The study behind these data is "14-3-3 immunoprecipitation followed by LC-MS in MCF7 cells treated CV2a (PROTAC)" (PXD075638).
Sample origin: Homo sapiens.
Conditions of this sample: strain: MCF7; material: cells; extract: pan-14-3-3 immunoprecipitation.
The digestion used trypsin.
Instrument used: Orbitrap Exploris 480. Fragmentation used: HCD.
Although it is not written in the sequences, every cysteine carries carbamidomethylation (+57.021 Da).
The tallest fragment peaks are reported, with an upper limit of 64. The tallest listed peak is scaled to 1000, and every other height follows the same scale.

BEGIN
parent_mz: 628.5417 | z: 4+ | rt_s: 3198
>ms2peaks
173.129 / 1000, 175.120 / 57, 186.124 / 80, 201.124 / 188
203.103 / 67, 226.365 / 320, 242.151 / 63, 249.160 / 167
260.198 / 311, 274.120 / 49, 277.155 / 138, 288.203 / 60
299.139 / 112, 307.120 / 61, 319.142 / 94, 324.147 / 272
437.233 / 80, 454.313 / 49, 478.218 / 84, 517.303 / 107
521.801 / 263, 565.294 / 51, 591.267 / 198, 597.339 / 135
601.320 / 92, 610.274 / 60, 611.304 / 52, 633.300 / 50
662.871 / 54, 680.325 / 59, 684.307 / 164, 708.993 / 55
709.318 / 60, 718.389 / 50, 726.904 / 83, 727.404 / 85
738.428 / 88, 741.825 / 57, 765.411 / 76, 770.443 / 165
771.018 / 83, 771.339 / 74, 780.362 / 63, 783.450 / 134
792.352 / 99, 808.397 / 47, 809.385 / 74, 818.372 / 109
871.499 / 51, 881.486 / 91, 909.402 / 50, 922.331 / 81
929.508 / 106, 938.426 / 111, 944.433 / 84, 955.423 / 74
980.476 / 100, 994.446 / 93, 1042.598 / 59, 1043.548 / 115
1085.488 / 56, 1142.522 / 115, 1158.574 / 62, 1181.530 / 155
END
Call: TVWHLQYTDWPEHGCPEDLK - very strong, 99%
Modifications: only the fixed ones; Error: +2.1 ppm; Cleavages seen: 12 of 19; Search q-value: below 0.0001; From protein: Tyrosine-protein phosphatase non-receptor type 21 (PTPN21, Q16825); Species: Homo sapiens; Observed mass: 2510.138 Da; Stretches of unproven order: T1-V2, L5-Q6, P11-E12, G14-C15, P16-D18, L19-K20
Fragment assignments: 173.129: a2 | 201.124: b2 | 260.198: y2 | 437.233: int(WHL) | 478.218: y8^2 | 565.294: int(WHLQ) | 591.267: y10^2 | 601.320: y5 | 684.307: y11^2 | 708.993: y17^3 | 741.825: y12^2 | 765.411: b6 | 771.018: y18^3 | 792.352: y13^2 | 818.372: y7 | 955.423: y8 | 994.446: y16^2 | 1181.530: y10